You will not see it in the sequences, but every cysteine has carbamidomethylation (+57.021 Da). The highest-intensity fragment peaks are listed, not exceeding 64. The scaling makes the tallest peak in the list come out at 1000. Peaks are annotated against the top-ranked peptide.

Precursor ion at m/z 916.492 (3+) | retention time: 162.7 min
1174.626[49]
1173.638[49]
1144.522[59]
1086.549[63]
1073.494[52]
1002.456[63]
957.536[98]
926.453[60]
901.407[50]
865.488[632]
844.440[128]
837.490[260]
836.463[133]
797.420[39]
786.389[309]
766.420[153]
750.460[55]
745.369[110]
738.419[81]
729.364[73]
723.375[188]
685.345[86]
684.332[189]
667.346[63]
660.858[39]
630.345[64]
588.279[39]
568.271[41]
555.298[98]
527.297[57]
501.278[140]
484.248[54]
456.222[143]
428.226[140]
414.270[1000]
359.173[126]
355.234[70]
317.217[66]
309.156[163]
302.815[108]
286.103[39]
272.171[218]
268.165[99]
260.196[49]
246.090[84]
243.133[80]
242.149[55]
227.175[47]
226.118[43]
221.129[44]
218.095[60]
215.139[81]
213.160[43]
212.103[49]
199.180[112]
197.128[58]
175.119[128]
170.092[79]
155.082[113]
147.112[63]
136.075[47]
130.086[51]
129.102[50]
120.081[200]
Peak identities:
- imm F, 120.081
- y(1)-H2O, 129.102
- y(1)-NH3, 130.086
- y(1), 147.112
- y(2), 260.196
- PGL internal, 268.165
- PPN internal, 309.156
- y(3), 317.217
- PNF internal, 359.173
- y(4), 414.270
- PPNF internal, 456.222
- y(6), 630.345
- b(12)(2+), 660.858
- b(6), 667.346
- PPNFVE internal, 684.332
- a(7), 738.419
- y(7), 745.369
- b(7), 766.420
- a(8), 837.490
- y(8), 844.440
- b(8), 865.488
- b(11), 1173.638
Likeliest peptide: DNRPIAVVPPNFVELEIVDTDPGLK
How sure: 0.99
Formula: C124H199N31O39
Matched intensity: 52%
Backbone bonds with an ion: 12 of 24
Taxon: Proteus mirabilis
Cleavage: one end was not made by the enzyme
Stretches of unproven order: D1-A6, P9-N11, V13-I17, T20-D21

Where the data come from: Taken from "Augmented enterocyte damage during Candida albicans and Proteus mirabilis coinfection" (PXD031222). Organisms in this study: Candida albicans and Proteus mirabilis HI4320. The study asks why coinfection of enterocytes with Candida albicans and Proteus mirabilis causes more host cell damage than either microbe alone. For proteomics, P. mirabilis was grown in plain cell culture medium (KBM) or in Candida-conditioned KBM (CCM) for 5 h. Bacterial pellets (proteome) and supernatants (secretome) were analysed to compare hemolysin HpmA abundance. The sample: strain: HI4320; medium: KBM cell culture medium; treatment: none (unconditioned medium); time: 5 h. Digest: trypsin. Spectrometer: Q Exactive HF.